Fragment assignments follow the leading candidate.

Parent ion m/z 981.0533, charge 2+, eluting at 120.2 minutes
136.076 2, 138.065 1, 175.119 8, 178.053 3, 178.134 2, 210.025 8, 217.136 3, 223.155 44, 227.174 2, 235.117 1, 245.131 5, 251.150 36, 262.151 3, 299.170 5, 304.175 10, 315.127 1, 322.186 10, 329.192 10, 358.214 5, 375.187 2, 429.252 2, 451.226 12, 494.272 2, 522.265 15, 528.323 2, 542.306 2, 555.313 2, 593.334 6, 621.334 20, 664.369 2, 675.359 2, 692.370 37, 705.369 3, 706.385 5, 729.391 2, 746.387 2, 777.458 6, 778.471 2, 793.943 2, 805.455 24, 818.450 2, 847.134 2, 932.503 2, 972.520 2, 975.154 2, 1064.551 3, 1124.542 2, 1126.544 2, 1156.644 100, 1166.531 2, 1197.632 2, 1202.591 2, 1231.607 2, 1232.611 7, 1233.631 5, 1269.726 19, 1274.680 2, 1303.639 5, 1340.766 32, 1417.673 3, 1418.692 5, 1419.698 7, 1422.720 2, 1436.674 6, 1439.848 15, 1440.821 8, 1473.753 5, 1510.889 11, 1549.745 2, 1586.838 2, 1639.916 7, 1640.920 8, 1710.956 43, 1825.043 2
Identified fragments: {"136.076": "immonium Y", "175.119": "y1", "223.155": "a2", "227.174": "int(IL)", "251.150": "b2", "304.175": "b3-18", "322.186": "b3", "329.192": "y3", "451.226": "b4", "494.272": "a5", "522.265": "b5", "542.306": "y5", "621.334": "b6", "692.370": "b7", "705.369": "y6", "729.391": "int(PQILYN)", "777.458": "a8", "805.455": "b8", "818.450": "y7", "1156.644": "y10", "1269.726": "y11", "1340.766": "y12", "1639.916": "y15", "1640.920": "y15 iso1", "1710.956": "y16"}
First choice: HIAEAVAIPQILYNVPGR
Certainty: 99%
Modified residues: none | Molecular formula: C90H145N25O24 | Error: +1.3 ppm | Explained intensity: 72% | Cleavages seen: 12 of 17 | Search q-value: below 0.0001 | Source protein: 4-hydroxy-tetrahydrodipicolinate synthase (dapA, Q9I4W3) | Position in protein: 121-138 | Neutral mass: 1960.092 Da

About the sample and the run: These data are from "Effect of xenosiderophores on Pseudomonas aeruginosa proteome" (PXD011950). Sample: Pseudomonas aeruginosa PAO1. The sample was digested using trypsin. For these measurements the instrument was Q Exactive.